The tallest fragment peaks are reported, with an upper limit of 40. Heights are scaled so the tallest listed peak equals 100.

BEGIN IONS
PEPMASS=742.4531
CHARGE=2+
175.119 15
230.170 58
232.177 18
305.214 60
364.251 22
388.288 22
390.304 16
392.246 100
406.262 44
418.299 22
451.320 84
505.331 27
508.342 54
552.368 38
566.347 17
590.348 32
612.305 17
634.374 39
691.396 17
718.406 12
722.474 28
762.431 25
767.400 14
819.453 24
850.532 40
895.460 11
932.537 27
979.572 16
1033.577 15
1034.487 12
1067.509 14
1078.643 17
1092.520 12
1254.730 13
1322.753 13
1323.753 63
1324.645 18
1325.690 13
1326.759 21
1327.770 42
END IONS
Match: [+304.2071]-TVEGAGLTK[+304.2071] (0.99)
Theoretical neutral mass: 1482.8903 Da; Precursor mass error: +0.9 ppm; Share of listed intensity explained: 44%; Bond coverage: 8 of 8; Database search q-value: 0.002; Protein's organism: Mus musculus; Observed mass: 1482.892 Da; Termini: one end was not made by the enzyme; Order not shown by the fragments: none
Annotated peaks: y1 = 451.32; tag ion = 305.21; b1 = 406.26; y6 = 850.53; b3 = 634.37; y2 = 552.37; y4 = 722.47; b7 = 932.54; b2 = 505.33; b5 = 762.43; b6 = 819.45; y8 = 1078.64; b4 = 691.40; y7 = 979.57; b8 = 1033.58

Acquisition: The sample was obtained from Mus musculus. Sample conditions: strain: C57BL/6J; genotype: wild type; mixed in run: ages 6, 15, 24 and 30 months. Digestion protease: trypsin. For these measurements the instrument was Orbitrap Fusion Lumos.